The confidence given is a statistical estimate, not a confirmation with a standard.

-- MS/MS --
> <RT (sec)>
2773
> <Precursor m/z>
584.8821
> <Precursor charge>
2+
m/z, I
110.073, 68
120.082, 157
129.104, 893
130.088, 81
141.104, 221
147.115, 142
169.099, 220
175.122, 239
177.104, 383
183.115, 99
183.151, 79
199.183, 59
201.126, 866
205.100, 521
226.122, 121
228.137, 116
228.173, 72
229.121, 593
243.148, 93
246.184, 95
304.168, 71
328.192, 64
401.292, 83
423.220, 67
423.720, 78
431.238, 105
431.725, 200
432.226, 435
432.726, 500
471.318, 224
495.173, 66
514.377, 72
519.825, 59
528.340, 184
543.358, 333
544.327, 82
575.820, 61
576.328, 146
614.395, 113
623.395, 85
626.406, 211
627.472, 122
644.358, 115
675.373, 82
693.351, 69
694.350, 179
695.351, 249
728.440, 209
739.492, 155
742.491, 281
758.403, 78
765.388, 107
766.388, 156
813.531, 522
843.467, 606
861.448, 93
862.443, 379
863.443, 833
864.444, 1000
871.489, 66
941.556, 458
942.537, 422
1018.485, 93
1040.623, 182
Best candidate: INKADLIILR
Match confidence: highly likely
Other candidates: none
Mods: none; Theoretical neutral mass: 1167.7339 Da; Error: +13.4 ppm; Cleavages seen: 7 of 9; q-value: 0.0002; Neutral mass: 1167.750 Da
Ions assigned:
175.12 y1
401.29 y3
514.38 y4
742.49 y6
813.53 y7
471.32 y8++
528.34 y9++
228.14 b2
519.83 y9-NH3++
Likely co-fragmented peptide: DLVDNAPSIVK (2+), giving y1 147.12, b2 229.12, y2 246.18, b3 328.19, y5 543.36, y6 614.40, y7 728.44, y8 843.47, y9 942.54

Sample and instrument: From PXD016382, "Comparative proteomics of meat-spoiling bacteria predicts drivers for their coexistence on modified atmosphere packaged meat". The sample: material: bacterial cells; medium: meat simulation medium; time: exponential growth phase. Protease used: trypsin. Tandem mass spectra were obtained on Q Exactive HF-X by means of HCD fragmentation.